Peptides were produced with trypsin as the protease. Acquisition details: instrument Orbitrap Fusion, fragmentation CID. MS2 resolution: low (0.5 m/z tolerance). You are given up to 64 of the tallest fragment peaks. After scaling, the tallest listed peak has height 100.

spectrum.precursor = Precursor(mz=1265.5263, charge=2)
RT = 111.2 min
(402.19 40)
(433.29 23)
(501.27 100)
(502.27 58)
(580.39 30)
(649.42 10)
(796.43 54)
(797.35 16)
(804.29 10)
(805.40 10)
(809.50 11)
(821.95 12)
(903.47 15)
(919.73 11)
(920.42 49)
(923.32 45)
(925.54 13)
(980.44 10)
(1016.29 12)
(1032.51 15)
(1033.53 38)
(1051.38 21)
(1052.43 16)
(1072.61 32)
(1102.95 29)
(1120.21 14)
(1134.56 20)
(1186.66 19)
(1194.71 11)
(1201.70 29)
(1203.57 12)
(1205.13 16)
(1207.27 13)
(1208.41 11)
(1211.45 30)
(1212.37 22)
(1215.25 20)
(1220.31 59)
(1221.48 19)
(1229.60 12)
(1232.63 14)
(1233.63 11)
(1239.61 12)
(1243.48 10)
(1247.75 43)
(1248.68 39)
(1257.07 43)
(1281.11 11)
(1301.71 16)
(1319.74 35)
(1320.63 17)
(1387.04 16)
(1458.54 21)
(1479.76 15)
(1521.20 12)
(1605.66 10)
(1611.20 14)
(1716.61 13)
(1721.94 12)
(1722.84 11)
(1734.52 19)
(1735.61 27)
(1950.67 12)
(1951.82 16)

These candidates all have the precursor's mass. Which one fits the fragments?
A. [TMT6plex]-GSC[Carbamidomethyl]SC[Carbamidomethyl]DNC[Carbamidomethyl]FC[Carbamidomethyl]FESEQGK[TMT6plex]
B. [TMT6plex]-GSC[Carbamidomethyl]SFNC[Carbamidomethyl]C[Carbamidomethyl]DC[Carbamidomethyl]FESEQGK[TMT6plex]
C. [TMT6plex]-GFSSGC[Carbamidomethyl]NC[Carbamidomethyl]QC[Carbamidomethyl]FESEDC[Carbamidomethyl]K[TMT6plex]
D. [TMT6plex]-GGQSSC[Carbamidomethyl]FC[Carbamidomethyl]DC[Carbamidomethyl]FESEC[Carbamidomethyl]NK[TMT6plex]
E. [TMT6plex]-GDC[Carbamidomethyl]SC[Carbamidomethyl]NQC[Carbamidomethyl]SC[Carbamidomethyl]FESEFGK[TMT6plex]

E fits best. Compare the matched b and y ions: 1 for A, 1 for B, 2 for C, 0 for D and 20 for E.

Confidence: confident
Ions assigned: 433.29: y2; 580.39: y3; 796.43: y5; 925.54: y6; 1072.61: y7; 1232.63: y8; 1319.74: y9; 1479.76: y10; 804.29: y11^2+; 402.19: b2; 649.42: b4; 923.32: b6; 1051.38: b7; 1211.45: b8; 1458.54: b10; 1605.66: b11; 1734.52: b12; 1950.67: b14; 1951.82: y14-NH3; 1033.53: b7-H2O; 1716.61: b12-H2O; 797.35: y5 iso1; 1052.43: b7 iso1; 1212.37: b8 iso1; 1233.63: y8 iso1; 1320.63: y9 iso1